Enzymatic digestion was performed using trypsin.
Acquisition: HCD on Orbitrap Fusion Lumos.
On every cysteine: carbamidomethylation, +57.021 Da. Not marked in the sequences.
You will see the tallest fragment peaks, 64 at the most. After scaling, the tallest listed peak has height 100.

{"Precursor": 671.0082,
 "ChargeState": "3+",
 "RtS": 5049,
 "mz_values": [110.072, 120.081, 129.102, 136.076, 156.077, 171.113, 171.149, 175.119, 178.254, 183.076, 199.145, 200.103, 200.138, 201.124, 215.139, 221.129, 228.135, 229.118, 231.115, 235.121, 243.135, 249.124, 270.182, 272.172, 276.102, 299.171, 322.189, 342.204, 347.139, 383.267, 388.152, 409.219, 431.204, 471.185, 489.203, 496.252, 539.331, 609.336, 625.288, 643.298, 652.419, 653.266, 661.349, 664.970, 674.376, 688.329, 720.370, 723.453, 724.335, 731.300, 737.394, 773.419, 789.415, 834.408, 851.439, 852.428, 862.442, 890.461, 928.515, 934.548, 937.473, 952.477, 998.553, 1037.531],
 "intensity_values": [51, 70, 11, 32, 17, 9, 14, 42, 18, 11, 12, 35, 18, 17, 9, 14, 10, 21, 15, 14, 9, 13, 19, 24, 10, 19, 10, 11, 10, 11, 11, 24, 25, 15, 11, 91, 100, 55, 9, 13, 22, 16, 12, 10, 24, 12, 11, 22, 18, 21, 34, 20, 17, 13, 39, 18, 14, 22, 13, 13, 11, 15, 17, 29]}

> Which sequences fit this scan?
HPDQVFHLFTN(deam)GTLIDR, very high

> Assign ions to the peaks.
- imm(H), 110.07
- imm(F), 120.08
- y1, 175.12
- b2, 235.12
- internal-LID, 342.20
- b7(2+), 431.20
- y6, 674.38
- b6, 724.34
- y7, 789.42
- b15-18(2+), 852.43
- y8, 890.46
- y16(2+), 937.47
- y9, 1037.53